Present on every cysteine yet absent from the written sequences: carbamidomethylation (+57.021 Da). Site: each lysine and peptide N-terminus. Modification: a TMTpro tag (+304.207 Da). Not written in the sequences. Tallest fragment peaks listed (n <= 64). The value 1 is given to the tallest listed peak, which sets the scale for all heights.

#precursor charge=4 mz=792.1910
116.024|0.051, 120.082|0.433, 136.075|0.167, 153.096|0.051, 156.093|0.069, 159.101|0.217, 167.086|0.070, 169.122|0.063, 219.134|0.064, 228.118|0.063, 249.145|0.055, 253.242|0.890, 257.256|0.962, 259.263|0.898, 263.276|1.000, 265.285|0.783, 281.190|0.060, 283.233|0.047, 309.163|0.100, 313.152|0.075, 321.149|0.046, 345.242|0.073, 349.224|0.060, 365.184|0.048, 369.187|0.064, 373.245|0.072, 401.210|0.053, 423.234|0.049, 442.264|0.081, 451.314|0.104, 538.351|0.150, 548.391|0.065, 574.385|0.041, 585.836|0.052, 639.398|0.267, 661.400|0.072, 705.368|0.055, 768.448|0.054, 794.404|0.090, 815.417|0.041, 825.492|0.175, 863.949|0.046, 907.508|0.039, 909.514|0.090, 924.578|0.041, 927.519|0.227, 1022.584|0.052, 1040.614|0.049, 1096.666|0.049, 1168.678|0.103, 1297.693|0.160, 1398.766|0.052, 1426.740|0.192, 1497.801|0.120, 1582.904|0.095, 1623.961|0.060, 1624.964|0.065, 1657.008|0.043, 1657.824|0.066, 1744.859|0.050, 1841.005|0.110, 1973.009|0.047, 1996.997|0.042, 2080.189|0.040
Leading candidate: HVVDATLQEEACSLASLLVSVTSK
Estimated probability: 99%
Not ruled out: nothing close
Elemental formula: C125[13C]14H235N31[15N]4O45S
Precursor mass error: +3.2 ppm
Intensity explained: 20%
Bond coverage: 13 of 23
Measured neutral mass: 3164.735 Da
Assignments: 451.31 (y1+), 538.35 (y2+), 639.40 (y3+), 705.37 (b10-NH3++), 825.49 (y5+), 909.51 (b6-H2O+), 924.58 (y6+), 927.52 (b6+), 1022.58 (b7-H2O+), 1040.61 (b7+), 1168.68 (b8+), 1297.69 (b9+), 1426.74 (b10+), 1497.80 (b11+), 1657.82 (b12+), 1744.86 (b13+)

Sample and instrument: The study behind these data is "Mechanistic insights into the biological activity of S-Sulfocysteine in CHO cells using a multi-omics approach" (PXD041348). Sample source (organism): Cricetulus griseus. The sample: run type: fraction series; strain: CHO-K1 GS; material: cells; extract: tryptic peptides, high pH reversed-phase fraction; fraction: fraction 4. Protein cleavage by trypsin. Instrument of acquisition: timsTOF Pro.